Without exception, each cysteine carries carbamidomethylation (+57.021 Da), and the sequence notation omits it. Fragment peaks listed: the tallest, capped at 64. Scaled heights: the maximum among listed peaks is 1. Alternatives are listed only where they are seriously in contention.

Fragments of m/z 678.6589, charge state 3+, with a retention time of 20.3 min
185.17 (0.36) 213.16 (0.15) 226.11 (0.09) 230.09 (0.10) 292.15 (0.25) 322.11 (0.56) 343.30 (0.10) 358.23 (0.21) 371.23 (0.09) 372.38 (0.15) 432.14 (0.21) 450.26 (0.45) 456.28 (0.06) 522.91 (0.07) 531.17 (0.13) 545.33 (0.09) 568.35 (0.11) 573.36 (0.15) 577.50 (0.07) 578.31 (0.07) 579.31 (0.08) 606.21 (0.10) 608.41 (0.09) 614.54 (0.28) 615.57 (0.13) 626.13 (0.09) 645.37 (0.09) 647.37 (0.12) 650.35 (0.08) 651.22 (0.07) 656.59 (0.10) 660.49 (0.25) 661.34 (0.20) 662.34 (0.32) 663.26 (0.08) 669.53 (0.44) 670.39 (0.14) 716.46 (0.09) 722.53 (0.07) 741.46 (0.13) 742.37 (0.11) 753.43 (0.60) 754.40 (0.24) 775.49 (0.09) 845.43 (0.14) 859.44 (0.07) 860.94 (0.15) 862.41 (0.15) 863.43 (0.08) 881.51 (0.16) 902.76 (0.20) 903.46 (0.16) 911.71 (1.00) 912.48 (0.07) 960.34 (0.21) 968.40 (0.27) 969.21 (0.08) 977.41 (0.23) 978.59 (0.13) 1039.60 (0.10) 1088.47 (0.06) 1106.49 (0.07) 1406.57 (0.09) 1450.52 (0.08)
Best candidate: VITGKEDNAEDSSDSNPKK
Confidence: secure, 99%
Precursor mass error: -0.0 ppm | Bonds covered: 10 of 18 | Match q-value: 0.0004 | Neutral mass: 2032.955 Da
Identified fragments: 185.17 -> a2+; 213.16 -> b2+; 371.23 -> b4+; 372.38 -> b7++ or y3+; 573.36 -> y5+; 722.53 -> b14-H2O++; 775.49 -> y7+; 845.43 -> y8-NH3+; 860.94 -> y16++; 862.41 -> y8+; 863.43 -> y8+ isotope; 911.71 -> y17++; 968.40 -> y18++; 977.41 -> y9+; 978.59 -> y9+ isotope; 1088.47 -> y10-H2O+; 1106.49 -> y10+; 1406.57 -> y13+

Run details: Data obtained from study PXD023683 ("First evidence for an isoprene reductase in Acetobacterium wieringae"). Conditions of this sample: organism: enrichment culture (Acetobacterium wieringae and Comamonas sp.); material: cells; medium: H2/bicarbonate minimal medium; treatment: isoprene; time: 10 days. The digest was prepared with trypsin. Instrument: Orbitrap Fusion Lumos, HCD. Fragment masses are of low resolution, good to about 0.5 m/z.